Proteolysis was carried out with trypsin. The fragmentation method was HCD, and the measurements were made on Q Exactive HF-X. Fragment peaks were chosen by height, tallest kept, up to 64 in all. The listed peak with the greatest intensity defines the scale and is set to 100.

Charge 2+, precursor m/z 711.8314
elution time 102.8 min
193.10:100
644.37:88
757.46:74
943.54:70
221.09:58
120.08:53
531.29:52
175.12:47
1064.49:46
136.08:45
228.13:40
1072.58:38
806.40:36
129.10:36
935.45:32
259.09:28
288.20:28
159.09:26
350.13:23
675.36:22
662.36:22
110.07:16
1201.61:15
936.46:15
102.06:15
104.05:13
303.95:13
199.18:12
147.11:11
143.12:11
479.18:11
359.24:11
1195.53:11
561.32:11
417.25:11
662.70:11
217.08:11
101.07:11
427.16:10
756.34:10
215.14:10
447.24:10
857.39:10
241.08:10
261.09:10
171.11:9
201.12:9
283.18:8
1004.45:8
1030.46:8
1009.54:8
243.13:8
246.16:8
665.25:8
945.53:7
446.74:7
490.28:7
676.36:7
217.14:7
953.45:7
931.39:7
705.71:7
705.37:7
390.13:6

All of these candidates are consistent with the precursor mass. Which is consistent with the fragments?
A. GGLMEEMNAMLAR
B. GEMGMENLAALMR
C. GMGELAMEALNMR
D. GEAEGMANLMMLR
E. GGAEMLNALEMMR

A

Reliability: 0.99
Marked peaks: {"immonium E": 102.06, "immonium M": 104.05, "y1": 175.12, "b3": 228.13, "y2": 246.16, "y3": 359.24, "int. MEE": 390.13, "y4": 490.28, "y5": 561.32, "y6": 675.36, "y7": 806.40, "y8": 935.45, "y9": 1064.49, "y10": 1195.53}